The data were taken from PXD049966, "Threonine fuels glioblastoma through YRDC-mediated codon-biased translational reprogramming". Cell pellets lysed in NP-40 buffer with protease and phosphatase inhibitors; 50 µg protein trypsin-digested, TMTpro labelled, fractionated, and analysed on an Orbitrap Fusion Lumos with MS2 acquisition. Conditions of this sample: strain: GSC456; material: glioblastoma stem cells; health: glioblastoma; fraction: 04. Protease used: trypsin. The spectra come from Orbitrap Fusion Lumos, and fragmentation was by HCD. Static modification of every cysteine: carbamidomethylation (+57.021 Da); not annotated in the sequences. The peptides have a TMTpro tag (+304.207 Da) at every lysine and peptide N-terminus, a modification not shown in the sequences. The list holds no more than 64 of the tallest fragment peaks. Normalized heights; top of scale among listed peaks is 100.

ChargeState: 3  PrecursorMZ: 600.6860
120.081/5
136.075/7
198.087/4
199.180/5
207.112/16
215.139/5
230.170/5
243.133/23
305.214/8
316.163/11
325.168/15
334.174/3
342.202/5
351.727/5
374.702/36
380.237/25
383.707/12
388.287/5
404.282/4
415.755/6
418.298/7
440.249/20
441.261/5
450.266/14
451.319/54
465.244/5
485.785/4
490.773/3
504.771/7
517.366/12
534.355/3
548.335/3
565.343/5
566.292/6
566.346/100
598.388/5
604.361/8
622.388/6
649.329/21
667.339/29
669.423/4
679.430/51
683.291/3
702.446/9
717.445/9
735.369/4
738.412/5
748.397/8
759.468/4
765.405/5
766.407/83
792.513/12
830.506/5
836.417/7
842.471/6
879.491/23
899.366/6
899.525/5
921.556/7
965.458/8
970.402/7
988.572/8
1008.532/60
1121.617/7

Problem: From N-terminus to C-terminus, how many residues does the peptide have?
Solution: Number of residues: 10.

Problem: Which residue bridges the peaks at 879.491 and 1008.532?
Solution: The gap amounts to 129.041; the matching residue is glutamate (E) at residue mass 129.043.

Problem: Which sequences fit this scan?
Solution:
  CTTVLELLDK | 99%

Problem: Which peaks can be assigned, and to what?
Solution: {"451.319": "y(1)", "566.346": "y(2)", "679.430": "y(3)", "792.513": "y(4)", "921.556": "y(5)", "465.244": "b(1)", "566.292": "b(2)", "667.339": "b(3)", "766.407": "b(4)", "879.491": "b(5)", "1008.532": "b(6)", "1121.617": "b(7)", "548.335": "y(2)-H2O", "649.329": "b(3)-H2O", "748.397": "b(4)-H2O", "738.412": "a(4)", "215.139": "int. LE-CO", "243.133": "int. LE", "342.202": "int. VLE", "305.214": "tag ion"}

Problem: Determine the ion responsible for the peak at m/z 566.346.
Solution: At m/z 566.346: y(2), corresponding to the last 2 residues (DK), charge 1+.